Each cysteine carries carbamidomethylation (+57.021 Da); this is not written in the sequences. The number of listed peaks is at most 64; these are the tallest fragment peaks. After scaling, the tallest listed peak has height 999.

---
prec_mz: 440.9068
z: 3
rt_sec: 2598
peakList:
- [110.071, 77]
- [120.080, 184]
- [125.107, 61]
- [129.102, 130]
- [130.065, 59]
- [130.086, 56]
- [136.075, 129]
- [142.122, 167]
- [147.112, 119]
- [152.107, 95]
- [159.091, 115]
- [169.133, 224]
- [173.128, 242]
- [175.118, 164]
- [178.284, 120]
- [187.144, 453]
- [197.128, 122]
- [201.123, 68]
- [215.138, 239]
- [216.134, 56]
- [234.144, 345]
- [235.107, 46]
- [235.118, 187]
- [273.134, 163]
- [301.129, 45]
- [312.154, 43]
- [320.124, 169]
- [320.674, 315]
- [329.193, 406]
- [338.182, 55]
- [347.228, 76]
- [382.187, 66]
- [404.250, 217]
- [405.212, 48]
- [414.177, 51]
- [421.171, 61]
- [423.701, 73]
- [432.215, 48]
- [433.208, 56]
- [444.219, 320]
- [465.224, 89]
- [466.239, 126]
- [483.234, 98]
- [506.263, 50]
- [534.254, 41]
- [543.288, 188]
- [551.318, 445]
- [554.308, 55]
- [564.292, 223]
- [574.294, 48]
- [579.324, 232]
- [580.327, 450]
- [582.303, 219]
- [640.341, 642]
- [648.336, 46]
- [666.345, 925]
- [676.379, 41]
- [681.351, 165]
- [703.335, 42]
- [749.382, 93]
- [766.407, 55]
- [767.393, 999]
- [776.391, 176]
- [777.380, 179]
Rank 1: PHFTVVPVDGPR
Probability correct: 0.99
Other possibilities: none
Modifications: none
Calculated mass: 1319.6986 Da
From protein: Solute carrier family 12 member 4 (SLC12A4, Q9UP95)
Location: 2-13
Taxon: Homo sapiens
Stretches of unproven order: P1-H2, G10-P11
Labelled peaks:
* 175.118 = y(1)
* 329.193 = y(3)
* 444.219 = y(4)
* 543.288 = y(5)
* 640.341 = y(6)
* 320.674 = y(6)++
* 235.118 = b(2)
* 382.187 = b(3)
* 483.234 = b(4)
* 582.303 = b(5)
* 465.224 = b(4)-H2O
* 564.292 = b(5)-H2O
* 554.308 = a(5)
* 312.154 = internal PVD
* 110.071 = H immonium
* 120.080 = F immonium

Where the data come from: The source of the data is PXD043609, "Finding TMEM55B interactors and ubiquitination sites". Species: Homo sapiens. Experimental condition: strain: U2OS; material: cells; genotype: overexpression of TMEM55B-GFP; extract: GFP immunoprecipitation, gel bands. The peptides come from proteins digested with trypsin. For these measurements the instrument was Orbitrap Fusion Lumos and fragmentation was done by HCD.